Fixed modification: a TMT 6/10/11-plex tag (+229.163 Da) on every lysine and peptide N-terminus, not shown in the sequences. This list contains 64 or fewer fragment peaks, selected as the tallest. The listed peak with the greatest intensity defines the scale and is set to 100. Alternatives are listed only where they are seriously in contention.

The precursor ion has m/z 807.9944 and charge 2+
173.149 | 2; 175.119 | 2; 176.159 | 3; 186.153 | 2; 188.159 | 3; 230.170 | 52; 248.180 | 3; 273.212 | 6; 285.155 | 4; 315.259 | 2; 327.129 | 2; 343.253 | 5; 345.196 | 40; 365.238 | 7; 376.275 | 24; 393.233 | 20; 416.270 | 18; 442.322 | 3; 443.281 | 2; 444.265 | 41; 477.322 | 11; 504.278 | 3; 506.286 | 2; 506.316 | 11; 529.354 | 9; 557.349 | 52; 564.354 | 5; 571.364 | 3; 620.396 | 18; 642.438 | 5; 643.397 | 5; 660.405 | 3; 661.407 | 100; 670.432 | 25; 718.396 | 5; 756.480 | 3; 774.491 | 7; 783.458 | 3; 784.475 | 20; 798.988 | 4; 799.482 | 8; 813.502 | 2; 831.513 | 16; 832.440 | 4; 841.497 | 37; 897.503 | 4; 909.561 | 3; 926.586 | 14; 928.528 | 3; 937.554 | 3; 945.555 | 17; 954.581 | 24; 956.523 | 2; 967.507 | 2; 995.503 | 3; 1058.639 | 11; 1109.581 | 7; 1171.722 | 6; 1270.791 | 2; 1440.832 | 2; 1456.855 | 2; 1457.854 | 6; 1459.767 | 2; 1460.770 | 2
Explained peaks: [(376.275, "y1 +K"), (477.322, "y2 +T"), (564.354, "y3 +S"), (661.407, "y4 +P"), (774.491, "y5 +L"), (831.513, "y6 +G"), (945.555, "y7 +N"), (1058.639, "y8 +L"), (1171.722, "y9 +L"), (1270.791, "y10 +V"), (345.196, "b1 +D"), (444.265, "b2 +V"), (557.349, "b3 +L"), (670.432, "b4 +L"), (784.475, "b5 +N"), (841.497, "b6 +G"), (954.581, "b7 +L"), (643.397, "y4-H2O"), (756.480, "y5-H2O"), (813.502, "y6-H2O"), (928.528, "y7-NH3"), (937.554, "b7-NH3"), (416.270, "a2"), (529.354, "a3"), (642.438, "a4"), (926.586, "a7"), (798.988, "precursor-H2O(2+)"), (799.482, "precursor-NH3(2+)"), (285.155, "LNG internal"), (230.170, "tag ion")]
Peptide candidates:
* DVLLNGLPSTK, 99%
Modified residues: only the fixed ones; Chemical formula: C67[13C]8H129N15[15N]2O21; Bond coverage: 10 of 10; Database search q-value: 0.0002; From protein: 4-hydroxyphenylpyruvate dioxygenase (Hpd, Q9VPF3); Residues whose order the peaks leave open: none

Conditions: The sample was taken from Drosophila melanogaster. Recorded for this sample: run type: fraction series; strain: w1118; material: thorax (skeletal muscle), male; mixed conditions: age 1 week and 8 weeks; fraction: 2. Proteolysis was carried out with trypsin. The spectra come from Orbitrap Fusion, and fragmentation was by HCD.